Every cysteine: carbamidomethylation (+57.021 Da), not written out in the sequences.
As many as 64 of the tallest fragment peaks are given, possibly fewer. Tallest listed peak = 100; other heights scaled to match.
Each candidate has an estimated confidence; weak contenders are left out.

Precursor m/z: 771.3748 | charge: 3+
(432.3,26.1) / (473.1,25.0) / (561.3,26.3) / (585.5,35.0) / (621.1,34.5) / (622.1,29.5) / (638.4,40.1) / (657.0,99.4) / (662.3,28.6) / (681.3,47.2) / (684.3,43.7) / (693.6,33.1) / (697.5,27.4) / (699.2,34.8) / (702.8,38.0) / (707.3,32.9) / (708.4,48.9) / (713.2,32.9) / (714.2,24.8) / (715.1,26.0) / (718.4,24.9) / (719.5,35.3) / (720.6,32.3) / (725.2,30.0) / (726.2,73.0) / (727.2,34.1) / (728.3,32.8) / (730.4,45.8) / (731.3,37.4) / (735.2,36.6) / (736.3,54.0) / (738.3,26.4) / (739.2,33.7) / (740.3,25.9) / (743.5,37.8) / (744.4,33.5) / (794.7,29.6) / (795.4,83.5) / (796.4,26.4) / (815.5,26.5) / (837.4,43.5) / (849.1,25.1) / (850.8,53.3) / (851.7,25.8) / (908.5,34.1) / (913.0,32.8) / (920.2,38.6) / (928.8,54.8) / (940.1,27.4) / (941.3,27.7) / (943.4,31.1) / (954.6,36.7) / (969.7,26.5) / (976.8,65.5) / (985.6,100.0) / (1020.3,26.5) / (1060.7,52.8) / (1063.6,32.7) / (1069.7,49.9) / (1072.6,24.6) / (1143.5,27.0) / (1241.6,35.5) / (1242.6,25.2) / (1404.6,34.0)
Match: DAGVLGEIQATDAYLSM[Oxidation]EGTVR (0.99)
Mods: oxidation on M17; Chemical formula: C97H158N26O37S; Calculated mass: 2311.1002 Da; Explained intensity: 28%; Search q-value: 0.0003; Order not shown by the fragments: D1-A2, G3-V4, L5-A10, T11-A13
Identified fragments: 432.3 [y4]; 561.3 [y5]; 702.8 [b14++]; 708.4 [y6]; 795.4 [y7]; 796.4 [y7 isotope]; 908.5 [y8]; 941.3 [b18++]; 954.6 [b10]; 969.7 [b19++]; 985.6 [y18++]; 1020.3 [b20++]; 1063.6 [y20++]; 1069.7 [b21++]; 1241.6 [b13]; 1242.6 [b13 isotope]; 1404.6 [b14]

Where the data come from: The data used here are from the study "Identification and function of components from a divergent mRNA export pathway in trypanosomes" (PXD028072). organism=Trypanosoma cruzi Dm28c. Sample conditions: strain: Dm28c; genotype: wild type. Digestion was done with trypsin. Instrument used: LTQ Orbitrap XL ETD. MS2 resolution: low (0.5 m/z tolerance).